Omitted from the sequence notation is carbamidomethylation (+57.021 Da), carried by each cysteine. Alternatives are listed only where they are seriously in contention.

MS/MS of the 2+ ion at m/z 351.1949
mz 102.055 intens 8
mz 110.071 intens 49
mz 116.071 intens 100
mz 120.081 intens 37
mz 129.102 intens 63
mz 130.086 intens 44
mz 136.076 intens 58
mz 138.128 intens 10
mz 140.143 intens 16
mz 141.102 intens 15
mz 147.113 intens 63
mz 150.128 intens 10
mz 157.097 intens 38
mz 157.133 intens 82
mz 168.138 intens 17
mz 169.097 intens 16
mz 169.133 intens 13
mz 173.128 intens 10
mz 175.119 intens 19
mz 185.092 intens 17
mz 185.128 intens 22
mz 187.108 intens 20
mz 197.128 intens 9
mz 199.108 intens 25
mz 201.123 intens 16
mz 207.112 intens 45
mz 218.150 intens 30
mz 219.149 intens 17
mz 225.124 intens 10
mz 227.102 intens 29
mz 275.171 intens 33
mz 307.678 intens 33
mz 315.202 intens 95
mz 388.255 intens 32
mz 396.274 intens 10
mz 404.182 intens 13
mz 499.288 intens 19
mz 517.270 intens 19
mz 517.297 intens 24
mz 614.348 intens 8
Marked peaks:
imm(E): 102.055
y1-H2O: 129.102
y1-NH3: 130.086
y1: 147.113
a2: 157.097
b2: 185.092
y2-NH3: 201.123
y2: 218.150
y3: 275.171
y6++: 307.678
y4: 388.255
y5-H2O: 499.288
y5: 517.297
y6: 614.348
Leading candidate: SPELGAK
Probability correct: 99%
Also possible: none found
Precursor mass error: -0.4 ppm
Intensity explained: 36%
Bonds covered: 6 of 6
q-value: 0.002
Order not shown by the fragments: none

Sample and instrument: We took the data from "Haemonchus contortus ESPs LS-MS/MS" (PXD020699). Sample species: Haemonchus contortus. The sample: material: excretory-secretory products. Digestion protease: trypsin. Setup: Q Exactive, HCD.